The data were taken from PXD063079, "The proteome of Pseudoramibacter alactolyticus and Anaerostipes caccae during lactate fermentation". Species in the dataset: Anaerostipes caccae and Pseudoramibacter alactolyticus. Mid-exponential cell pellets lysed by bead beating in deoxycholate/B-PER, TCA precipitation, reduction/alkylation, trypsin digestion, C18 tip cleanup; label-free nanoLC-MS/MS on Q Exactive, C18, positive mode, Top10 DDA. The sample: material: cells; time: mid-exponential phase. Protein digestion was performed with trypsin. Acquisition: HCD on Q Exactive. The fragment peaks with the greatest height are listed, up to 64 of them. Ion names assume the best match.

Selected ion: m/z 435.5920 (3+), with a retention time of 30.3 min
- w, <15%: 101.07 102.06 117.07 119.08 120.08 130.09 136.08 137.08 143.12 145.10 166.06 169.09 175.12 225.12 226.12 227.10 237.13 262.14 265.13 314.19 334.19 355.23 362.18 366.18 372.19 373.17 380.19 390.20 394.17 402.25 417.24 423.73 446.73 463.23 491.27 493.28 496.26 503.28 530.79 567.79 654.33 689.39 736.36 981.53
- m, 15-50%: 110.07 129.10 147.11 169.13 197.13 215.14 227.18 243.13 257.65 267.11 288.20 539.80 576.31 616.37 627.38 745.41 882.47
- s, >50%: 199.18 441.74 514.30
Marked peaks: 147.11 (y1 +K), 262.14 (y2 +D), 390.20 (y3 +Q), 503.28 (y4 +I), 616.37 (y5 +L), 745.41 (y6 +E), 882.47 (y7 +H), 441.74 (y7++), 981.53 (y8 +V), 491.27 (y8++), 539.80 (y9++ +P), 227.18 (b2 +LI), 129.10 (y1-H2O), 130.09 (y1-NH3), 372.19 (y3-H2O), 373.17 (y3-NH3), 530.79 (y9-H2O++), 199.18 (a2), 169.13 (internal PV-CO), 197.13 (internal PV), 215.14 (internal EL-CO), 225.12 (internal EL-H2O), 237.13 (internal VH), 243.13 (internal EL), 267.11 (internal HE), 334.19 (internal PVH), 355.23 (internal LIQ), 362.18 (internal HEL-H2O), 366.18 (internal VHE), 380.19 (internal HEL), 463.23 (internal PVHE), 493.28 (internal HELI), 576.31 (internal PVHEL), 101.07 (imm. Q), 102.06 (imm. E), 110.07 (imm. H)
Assignment: LIPVHELIQDK - 0.99
Elemental formula: C60H101N15O17
Monoisotopic mass: 1303.7500 Da
Share of listed intensity explained: 71%
Bonds covered: 9 of 10
Protein: Amidophosphoribosyltransferase (ANACAC_02237, B0MFY7)
Position in protein: 328-338
Protein's organism: Anaerostipes caccae